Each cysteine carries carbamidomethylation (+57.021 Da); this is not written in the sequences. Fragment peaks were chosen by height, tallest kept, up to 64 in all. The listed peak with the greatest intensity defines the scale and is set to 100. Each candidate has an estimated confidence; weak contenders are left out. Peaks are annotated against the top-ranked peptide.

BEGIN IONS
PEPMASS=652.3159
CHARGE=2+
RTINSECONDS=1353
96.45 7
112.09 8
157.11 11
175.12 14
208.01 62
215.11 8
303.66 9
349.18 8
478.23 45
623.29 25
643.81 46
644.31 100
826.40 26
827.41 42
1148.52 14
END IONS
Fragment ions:
175.12,y1
349.18,y3
478.23,y4
826.40,b7
157.11,y1-H2O
643.81,prec-NH3^2+
112.09,Imm-R-NH3
Candidate: RPQSELDESSR - 0.90
Calculated monoisotopic mass: 1302.6164 Da; Precursor mass error: +0.6 ppm; Explained intensity: 37%; Cleavages seen: 3 of 10; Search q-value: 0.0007; Protein: Methyltransferase type 11 (RAM_08200, A0A9R0NT32); Organism: Amycolatopsis mediterranei; Residues the ladder does not order: R1-D7

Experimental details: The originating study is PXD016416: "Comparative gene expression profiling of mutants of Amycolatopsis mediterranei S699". Species sampled: Amycolatopsis mediterranei S699. Recorded for this sample: material: cells. Protease for the digest: trypsin. The spectra were recorded on Q Exactive.